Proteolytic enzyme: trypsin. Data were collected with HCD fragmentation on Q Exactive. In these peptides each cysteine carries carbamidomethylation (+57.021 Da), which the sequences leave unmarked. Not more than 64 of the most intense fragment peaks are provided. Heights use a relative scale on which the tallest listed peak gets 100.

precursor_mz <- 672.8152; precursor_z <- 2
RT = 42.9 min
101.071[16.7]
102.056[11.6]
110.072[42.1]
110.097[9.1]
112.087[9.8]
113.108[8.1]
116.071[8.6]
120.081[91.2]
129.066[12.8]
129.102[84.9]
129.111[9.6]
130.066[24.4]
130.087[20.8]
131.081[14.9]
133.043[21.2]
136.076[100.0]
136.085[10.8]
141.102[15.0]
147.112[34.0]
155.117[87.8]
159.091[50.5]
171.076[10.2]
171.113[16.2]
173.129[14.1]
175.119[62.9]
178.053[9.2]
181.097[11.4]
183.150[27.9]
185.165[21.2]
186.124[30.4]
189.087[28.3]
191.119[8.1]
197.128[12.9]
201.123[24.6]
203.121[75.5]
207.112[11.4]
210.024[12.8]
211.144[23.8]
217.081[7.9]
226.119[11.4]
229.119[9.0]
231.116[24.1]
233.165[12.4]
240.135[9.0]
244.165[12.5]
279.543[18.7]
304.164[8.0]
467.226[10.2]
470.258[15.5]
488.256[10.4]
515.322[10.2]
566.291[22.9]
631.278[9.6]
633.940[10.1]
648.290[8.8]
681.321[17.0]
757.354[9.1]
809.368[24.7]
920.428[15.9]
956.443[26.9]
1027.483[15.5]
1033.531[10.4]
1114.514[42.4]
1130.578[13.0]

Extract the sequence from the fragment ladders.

Since the precursor at m/z 672.8152 has charge 2+, its neutral mass is 1343.616 Da.

For the y series, read from the C-terminus and start from water plus a proton (19.018):
y1 175.119: +156.101 = R
y2 304.164: +129.045 = E
y3 467.226: +163.062 = Y
y4 566.291: +99.065 = V
y5 681.321: +115.030 = D
y6 809.368: +128.047 = Q
y7 956.443: +147.075 = F
y8 1027.483: +71.040 = A
y9 1114.514: +87.031 = S
Remaining mass between the last y ion and MH+: 230.11 = possibly E + T, or M + V (order not shown)

Sequence with mass gaps: <230.11>SAFQDVYER.

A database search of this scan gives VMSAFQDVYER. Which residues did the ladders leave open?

The gap of 230.11 is VM, calculated 230.109.
The whole peptide comes to 1343.618 Da, against 1343.616 measured.

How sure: very high
Identified fragments:
mz,ion
175.119,y1
304.164,y2
467.226,y3
566.291,y4
681.321,y5
809.368,y6
956.443,y7
1027.483,y8
1114.514,y9
231.116,b2
203.121,a2
101.071,imm Q
102.056,imm E
112.087,imm R-NH3
120.081,imm F
136.076,imm Y